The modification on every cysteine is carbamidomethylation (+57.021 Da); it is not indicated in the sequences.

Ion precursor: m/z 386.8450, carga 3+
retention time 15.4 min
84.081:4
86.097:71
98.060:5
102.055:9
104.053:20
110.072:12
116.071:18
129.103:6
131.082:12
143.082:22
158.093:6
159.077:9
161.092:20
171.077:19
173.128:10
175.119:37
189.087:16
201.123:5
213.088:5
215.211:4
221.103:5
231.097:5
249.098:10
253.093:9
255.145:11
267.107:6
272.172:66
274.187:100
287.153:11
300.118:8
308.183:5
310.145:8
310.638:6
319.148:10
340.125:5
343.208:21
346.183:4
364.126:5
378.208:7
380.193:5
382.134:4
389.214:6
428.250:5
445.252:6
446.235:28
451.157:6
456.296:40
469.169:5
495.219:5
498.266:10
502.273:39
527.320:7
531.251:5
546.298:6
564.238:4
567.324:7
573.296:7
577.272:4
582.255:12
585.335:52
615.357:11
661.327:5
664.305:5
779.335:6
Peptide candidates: {"IEHDSMGDVR": "99%"}
Formula: C46H75N15O18S; Precursor error: -0.3 ppm; Explained intensity: 39%; Cleavages seen: 7 of 9; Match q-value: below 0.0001; Organism: Frankia alni; Residues whose order the peaks leave open: I1-H3
Annotated peaks: 86.097 (imm. L/I), 102.055 (imm. E), 104.053 (imm. M), 110.072 (imm. H), 158.093 (y1-17), 175.119 (y1), 274.187 (y2), 340.125 (int HDS), 364.126 (int EHD-18), 380.193 (b3), 382.134 (int EHD), 389.214 (y3), 446.235 (y4), 469.169 (int EHDS), 495.219 (b4), 564.238 (b5-18), 577.272 (y5), 582.255 (b5), 664.305 (y6), 779.335 (y7)

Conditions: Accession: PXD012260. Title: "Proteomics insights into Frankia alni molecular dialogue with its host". Sample: Frankia alni ACN14a. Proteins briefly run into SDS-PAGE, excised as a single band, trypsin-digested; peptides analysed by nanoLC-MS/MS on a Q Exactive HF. Sample conditions: strain: ACN14a. The protease used was trypsin.